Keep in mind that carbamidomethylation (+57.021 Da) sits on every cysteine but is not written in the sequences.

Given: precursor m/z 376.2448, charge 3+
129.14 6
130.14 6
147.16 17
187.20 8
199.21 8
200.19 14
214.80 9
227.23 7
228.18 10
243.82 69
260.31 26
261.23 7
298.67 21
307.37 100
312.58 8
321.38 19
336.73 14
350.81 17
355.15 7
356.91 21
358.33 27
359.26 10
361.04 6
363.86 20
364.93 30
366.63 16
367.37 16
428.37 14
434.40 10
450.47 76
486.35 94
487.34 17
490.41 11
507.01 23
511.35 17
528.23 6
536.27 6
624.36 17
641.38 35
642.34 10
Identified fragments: y(1)-H2O at 129.14; y(1) at 147.16; y(3)²⁺ at 187.20; a(2) at 200.19; b(2) at 228.18; y(4)²⁺ at 243.82; y(2) at 260.31; b(6)²⁺ at 321.38; b(8)²⁺ at 434.40; y(8)²⁺ at 450.47; y(4) at 486.35; y(4) iso1 at 487.34; y(9)²⁺ at 507.01; b(5) at 528.23; b(6) at 641.38; b(6) iso1 at 642.34
Matches:
* NLKDGILLIK	99%
Chemical formula: C52H95N13O14 | Precursor mass error: +0.4 ppm | Cleavages seen: 7 of 9 | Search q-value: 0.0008

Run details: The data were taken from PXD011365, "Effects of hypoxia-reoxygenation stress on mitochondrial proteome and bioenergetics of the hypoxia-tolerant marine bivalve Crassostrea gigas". The sample originates from Magallana gigas. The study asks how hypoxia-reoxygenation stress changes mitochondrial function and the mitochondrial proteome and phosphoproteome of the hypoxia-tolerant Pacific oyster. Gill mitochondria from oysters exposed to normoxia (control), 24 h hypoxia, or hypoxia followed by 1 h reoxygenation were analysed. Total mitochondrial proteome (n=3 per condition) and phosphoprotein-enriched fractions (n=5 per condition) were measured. Sample details: material: gill mitochondria; extract: phosphoprotein-enriched mitochondrial proteins. For digestion, trypsin was used. The fragment scans are low resolution (about ±0.5 m/z).